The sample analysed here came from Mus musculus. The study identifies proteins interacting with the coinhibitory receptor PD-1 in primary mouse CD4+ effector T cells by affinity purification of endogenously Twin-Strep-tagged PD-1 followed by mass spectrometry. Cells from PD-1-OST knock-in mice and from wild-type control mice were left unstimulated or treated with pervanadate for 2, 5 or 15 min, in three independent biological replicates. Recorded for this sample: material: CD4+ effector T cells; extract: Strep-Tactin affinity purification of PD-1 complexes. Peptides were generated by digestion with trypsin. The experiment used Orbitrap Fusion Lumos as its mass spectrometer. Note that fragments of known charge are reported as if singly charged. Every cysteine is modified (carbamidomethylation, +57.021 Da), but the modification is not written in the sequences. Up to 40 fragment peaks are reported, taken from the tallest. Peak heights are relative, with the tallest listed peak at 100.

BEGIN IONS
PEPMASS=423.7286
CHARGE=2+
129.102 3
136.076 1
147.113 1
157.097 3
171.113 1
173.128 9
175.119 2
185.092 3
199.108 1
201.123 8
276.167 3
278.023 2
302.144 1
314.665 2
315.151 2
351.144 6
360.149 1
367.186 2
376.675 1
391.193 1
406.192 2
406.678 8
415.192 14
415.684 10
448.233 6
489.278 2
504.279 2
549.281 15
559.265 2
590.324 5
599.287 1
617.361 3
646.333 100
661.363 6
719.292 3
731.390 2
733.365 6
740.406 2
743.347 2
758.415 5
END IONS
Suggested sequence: LSPTCLR
Est. probability: 99%
Mods: only the fixed ones; Calculated monoisotopic mass: 845.4429 Da; Mass error: -0.3 ppm; Intensity explained: 64%; Cleavages seen: 5 of 6; Protein match: Signal-induced proliferation-associated protein 1 (Sipa1, P46062); Observed mass: 845.443 Da
Ion assignments:
internal-SP-CO 157.10
internal-PT-CO 171.11
a_2 173.13
y_1 175.12
internal-SP 185.09
internal-PT 199.11
b_2 201.12
y_5-H2O²⁺ 314.67
y_6²⁺ 367.19
y_3 448.23
y_4 549.28
y_5 646.33
y_6 733.37